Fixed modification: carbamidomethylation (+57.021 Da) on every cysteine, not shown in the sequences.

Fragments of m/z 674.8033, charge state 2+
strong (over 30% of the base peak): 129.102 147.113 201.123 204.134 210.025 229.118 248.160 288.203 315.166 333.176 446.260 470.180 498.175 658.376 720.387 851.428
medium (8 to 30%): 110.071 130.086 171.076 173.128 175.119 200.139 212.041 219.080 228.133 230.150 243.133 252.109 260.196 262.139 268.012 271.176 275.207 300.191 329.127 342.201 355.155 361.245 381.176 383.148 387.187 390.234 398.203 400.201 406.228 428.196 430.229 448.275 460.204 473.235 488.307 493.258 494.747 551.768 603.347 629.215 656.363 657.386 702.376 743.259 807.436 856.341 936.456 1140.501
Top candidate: DMGGHMGGLSGTTK (almost certain, 99%)
Precursor error: +0.7 ppm; Share of listed intensity explained: 38%; Backbone bonds with an ion: 9 of 13; Protein: Cadherin-11 (CDH11, P55287); Position in protein: 240-253; Species: Homo sapiens; Measured neutral mass: 1347.592 Da
Peak labels: 110.07 = imm H | 129.10 = y1-H2O+ | 130.09 = y1-NH3+ | 147.11 = y1+ | 219.08 = a2+ | 228.13 = int. GGL | 230.15 = y2-H2O+ | 248.16 = y2+ | 252.11 = int. GGH | 315.17 = int. GGLS | 383.15 = int. MGGH | 406.23 = y4+ | 470.18 = a5+ | 493.26 = y5+ | 494.75 = y10++ | 498.18 = b5+ | 551.77 = y12++ | 629.22 = b6+ | 702.38 = y8-H2O+ | 720.39 = y8+ | 743.26 = b8+ | 851.43 = y9+ | 856.34 = b9+

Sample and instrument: The sample is from Homo sapiens. Proteins were proteolysed with trypsin. How were the ions fragmented? By HCD.